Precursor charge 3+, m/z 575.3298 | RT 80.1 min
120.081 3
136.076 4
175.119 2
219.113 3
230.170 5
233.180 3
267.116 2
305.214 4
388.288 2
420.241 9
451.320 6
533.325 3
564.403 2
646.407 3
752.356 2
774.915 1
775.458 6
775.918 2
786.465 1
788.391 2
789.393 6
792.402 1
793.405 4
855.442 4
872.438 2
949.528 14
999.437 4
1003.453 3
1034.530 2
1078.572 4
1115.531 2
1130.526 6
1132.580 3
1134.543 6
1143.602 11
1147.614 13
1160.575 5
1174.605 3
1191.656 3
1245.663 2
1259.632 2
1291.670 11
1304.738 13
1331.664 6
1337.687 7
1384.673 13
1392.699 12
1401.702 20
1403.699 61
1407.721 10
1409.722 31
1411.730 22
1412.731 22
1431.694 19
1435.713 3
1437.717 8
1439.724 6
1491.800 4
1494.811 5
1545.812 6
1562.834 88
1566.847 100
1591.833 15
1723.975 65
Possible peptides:
#1 [TMTpro]-DIIEYAELK[TMTpro], carrying a sodium ion in place of a proton (+21.982 Da) at an undetermined site | 40%
#2 another sequence or form | 60%
Fragment matches: 136.08: Y immonium, 305.21: whole tag, 420.24: b1, 451.32: y1, 533.33: b2, 564.40: y2, 646.41: b3, 775.46: b4, 786.47: y4, 949.53: y5, 1078.57: y6, 1132.58: a7, 1160.58: b7, 1191.66: y7, 1304.74: y8, 1723.98: p

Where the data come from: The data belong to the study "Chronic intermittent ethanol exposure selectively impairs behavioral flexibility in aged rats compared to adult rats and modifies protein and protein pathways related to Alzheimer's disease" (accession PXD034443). Taxonomy: Rattus norvegicus. The sample: material: hippocampus; time: aged (70 weeks old at start); tmt mix: ethanol gavage and water gavage rats; fraction: 21. The peptides come from proteins digested with trypsin. The instrument was Q Exactive HF.